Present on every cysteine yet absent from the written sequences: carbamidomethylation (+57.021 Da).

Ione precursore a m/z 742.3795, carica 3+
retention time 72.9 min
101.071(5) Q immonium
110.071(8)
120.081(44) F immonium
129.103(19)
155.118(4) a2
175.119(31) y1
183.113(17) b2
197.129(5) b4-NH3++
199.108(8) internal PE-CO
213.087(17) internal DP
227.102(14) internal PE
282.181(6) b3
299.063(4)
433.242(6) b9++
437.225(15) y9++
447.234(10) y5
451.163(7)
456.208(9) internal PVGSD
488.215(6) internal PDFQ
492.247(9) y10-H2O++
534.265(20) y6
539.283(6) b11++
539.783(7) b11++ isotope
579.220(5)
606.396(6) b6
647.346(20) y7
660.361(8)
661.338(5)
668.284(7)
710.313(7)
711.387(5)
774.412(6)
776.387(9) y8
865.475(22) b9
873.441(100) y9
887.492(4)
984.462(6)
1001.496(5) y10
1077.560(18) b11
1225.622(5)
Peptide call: [Delta:H(2)C(2)]-VGVKPVGSDPDFQPELSGAGSR (good, 85%)
Precursor error: +1.9 ppm; Share of listed intensity explained: 81%; Protein match: Thioredoxin-like protein 1 (TXNL1, O43396); Taxon: Homo sapiens; Measured neutral mass: 2224.117 Da; Residues the ladder does not order: V1-G2, K4-V6, G7-D9, P10-D11, G18-S21

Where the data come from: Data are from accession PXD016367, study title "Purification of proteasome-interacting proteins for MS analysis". The sample comes from Homo sapiens. Conditions of this sample: strain: HCT116; material: cells; genotype: PSMD6-EGFP-3xFLAG knock-in (homozygous); treatment: formaldehyde cross-linking 0.2%; extract: anti-FLAG pull-down, FLAG peptide elution. Peptides were produced with trypsin as the protease. The peptide ions were fragmented by HCD; the mass spectrometer was Q Exactive.